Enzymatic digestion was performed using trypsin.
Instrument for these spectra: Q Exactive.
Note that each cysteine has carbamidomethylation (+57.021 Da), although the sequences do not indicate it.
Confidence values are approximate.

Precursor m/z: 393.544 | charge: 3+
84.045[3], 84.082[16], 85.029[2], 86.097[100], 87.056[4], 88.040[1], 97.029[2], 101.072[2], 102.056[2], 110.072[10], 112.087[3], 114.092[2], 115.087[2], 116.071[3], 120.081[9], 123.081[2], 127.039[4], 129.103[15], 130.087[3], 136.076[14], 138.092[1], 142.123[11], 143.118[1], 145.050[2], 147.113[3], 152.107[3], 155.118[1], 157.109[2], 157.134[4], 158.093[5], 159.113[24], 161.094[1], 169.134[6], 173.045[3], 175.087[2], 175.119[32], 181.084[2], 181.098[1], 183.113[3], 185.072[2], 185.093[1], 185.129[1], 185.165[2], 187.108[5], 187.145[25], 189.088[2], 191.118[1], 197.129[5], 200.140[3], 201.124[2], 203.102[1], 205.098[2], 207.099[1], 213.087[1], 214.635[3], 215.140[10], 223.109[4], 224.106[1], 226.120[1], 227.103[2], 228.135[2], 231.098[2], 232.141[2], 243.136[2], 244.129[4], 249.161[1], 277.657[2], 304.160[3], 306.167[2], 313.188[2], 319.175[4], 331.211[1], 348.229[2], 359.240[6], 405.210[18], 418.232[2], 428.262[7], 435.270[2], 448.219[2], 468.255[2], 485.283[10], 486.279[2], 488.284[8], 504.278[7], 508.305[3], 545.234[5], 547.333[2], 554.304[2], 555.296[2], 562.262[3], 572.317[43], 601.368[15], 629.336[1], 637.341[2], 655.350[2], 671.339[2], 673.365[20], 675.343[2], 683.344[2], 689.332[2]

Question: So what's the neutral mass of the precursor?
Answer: 1177.610 Da [(m/z − 1.00728) × 3].

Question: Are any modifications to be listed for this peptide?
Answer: No reportable modification.

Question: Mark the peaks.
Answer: 84.045 Imm-E-H2O | 84.082 Imm-K-NH3 | 86.097 Imm-L/I | 87.056 Imm-N | 88.040 Imm-D | 102.056 Imm-E | 112.087 Imm-R-NH3 | 120.081 Imm-F | 157.109 y1-H2O | 158.093 y1-NH3 | 175.119 y1 | 226.120 b2-H2O | 227.103 b2-NH3 | 244.129 b2 | 304.160 y2 | 405.210 y3 | 448.219 b4 | 468.255 y8^2+ | 504.278 y4 | 545.234 b5-NH3 | 562.262 b5 | 675.343 b6

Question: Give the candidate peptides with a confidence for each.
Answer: {"KDGFNLVTER": 0.99}

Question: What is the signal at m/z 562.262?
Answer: What appears at m/z 562.262 is b5, namely the first 5 residues (KDGFN), charge 1+.

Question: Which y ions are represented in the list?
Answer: y1, y2, y3, y4 and y8.